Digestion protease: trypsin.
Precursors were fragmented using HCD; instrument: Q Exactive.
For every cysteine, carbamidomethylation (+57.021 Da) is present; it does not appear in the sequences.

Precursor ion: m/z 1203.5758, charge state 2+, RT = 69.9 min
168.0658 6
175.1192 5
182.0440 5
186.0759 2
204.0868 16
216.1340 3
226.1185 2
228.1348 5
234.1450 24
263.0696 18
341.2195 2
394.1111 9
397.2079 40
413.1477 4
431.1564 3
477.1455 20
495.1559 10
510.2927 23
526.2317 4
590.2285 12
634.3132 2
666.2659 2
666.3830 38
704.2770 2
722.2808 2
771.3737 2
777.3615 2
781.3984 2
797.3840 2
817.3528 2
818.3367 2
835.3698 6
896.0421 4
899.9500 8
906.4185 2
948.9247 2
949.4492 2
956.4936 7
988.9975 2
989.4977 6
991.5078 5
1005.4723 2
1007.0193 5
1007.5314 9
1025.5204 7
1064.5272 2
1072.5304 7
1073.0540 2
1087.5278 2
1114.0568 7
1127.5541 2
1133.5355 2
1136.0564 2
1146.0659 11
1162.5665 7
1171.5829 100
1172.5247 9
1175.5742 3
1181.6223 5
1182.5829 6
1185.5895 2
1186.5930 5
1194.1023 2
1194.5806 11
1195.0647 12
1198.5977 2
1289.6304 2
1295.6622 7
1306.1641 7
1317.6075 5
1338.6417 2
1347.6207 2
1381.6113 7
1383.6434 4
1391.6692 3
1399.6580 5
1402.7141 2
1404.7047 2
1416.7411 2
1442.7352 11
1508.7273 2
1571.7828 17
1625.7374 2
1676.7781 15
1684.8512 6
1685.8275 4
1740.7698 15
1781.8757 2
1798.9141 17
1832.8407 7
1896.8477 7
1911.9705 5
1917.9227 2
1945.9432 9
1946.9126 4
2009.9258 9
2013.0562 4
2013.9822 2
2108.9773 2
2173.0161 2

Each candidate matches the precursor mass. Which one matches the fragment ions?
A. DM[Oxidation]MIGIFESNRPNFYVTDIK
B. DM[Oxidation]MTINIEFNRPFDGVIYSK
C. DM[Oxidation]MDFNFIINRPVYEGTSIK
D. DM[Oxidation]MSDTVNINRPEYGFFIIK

B, which is DM[Oxidation]MTINIEFNRPFDGVIYSK. Matched b and y ion counts: 6 for A, 32 for B, 6 for C and 6 for D.

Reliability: 0.98
Peak identities: 216.13 is y2-H2O+ | 228.13 is int IN | 234.15 is y2+ | 263.07 is b2+ | 341.22 is int INI | 394.11 is b3+ | 397.21 is y3+ | 431.16 is b4-CH4SO+ | 477.15 is b4-H2O+ | 495.16 is b4+ | 510.29 is y4+ | 590.23 is b5-H2O+ | 666.38 is y6+ | 704.28 is b6-H2O+ | 722.28 is b6+ | 781.40 is y7+ | 817.35 is b7-H2O+ | 818.34 is b7-NH3+ | 835.37 is b7+ | 899.95 is y15++ | 948.92 is b16++ | 956.49 is y16++ | 1005.47 is b17++ | 1007.02 is y17++ | 1007.53 is y9-H2O+ | 1025.52 is y9+ | 1072.53 is y18++ | 1114.06 is y19-CH4SO++ | 1146.07 is y19++ | 1181.62 is y10+ | 1194.58 is p-H2O++ | 1195.06 is p-NH3++ | 1295.66 is y11+ | 1381.61 is b11+ | 1442.74 is y12+ | 1571.78 is y13+ | 1625.74 is b13+ | 1684.85 is y14+ | 1740.77 is b14+ | 1781.88 is y15-NH3+ | 1798.91 is y15+ | 1896.85 is b16+ | 1911.97 is y16+ | 1945.94 is b17-CH4SO+ | 2009.93 is b17+ | 2013.06 is y17+ | 2173.02 is b18+